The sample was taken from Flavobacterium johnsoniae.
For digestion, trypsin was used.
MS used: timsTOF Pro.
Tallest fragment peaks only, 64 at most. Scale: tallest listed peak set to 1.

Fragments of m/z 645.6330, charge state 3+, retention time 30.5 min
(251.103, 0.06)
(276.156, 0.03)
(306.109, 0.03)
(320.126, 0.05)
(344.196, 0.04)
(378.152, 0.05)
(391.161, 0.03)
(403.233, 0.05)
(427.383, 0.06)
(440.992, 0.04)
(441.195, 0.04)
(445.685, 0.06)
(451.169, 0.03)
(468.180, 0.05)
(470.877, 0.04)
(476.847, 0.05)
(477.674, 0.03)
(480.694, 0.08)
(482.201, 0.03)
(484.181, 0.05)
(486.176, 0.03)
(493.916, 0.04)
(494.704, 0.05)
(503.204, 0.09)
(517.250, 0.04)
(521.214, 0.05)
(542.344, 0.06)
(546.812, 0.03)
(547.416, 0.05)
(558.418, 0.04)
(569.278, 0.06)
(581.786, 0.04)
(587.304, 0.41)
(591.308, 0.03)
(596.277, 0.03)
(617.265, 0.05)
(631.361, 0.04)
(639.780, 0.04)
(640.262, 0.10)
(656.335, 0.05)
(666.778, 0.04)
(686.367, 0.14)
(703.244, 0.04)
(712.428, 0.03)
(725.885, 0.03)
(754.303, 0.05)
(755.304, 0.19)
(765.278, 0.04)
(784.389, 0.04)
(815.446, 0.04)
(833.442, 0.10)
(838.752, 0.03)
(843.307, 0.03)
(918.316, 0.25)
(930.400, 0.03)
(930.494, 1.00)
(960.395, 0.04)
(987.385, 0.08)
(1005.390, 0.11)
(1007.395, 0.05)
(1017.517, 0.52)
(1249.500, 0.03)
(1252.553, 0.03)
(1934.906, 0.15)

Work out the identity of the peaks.
- y2 +EK, 276.156
- y5 +PVD, 587.304
- y6 +V, 686.367
- y7 +F, 833.442
- y8 +P, 930.494
- y9 +S, 1017.517
- b4, 482.201
- b6 +SA, 640.262
- b7 +N(+0.98), 755.304
- b7^2, 378.152
- b9 +YS, 1005.390
- b9^2, 503.204
- b11 +PF, 1249.500
- y10-18^2, 581.786
- b8-17^2, 451.169
- b9-18, 987.385
- internal-YS, 251.103
- internal-PFV, 344.196
- internal-PVDE, 441.195

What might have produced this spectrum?
THENSAN(+0.98)YSPFVPVDEK
Confidence in the match: 98%

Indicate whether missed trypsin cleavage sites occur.
Zero missed sites.